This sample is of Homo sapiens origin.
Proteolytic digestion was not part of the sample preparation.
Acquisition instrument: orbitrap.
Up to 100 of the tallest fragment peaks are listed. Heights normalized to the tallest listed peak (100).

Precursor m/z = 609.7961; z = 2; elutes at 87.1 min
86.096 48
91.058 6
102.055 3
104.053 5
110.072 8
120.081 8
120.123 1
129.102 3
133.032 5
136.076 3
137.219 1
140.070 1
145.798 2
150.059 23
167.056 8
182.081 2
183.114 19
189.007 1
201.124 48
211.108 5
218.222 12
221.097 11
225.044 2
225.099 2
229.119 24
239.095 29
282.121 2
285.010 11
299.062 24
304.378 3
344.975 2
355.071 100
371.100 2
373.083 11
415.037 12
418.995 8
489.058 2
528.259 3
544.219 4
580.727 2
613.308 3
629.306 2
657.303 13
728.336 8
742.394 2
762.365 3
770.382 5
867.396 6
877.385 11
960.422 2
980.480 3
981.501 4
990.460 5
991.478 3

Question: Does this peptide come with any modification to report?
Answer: No modification to report.

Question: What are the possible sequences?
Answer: EVIDFSHGLAM, confident

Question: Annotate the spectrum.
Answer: 150.059 -> y1, 221.097 -> y2, 528.259 -> y5, 762.365 -> y7, 877.385 -> y8, 990.460 -> y9, 229.119 -> b2, 211.108 -> b2-H2O, 867.396 -> b8-H2O, 980.480 -> b9-H2O, 102.055 -> a1, 201.124 -> a2, 282.121 -> int(SHG), 86.096 -> imm(L/I), 104.053 -> imm(M), 110.072 -> imm(H), 120.081 -> imm(F)

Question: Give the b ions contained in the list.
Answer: b2.

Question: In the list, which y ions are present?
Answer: y1, y2, y5, y7, y8 and y9.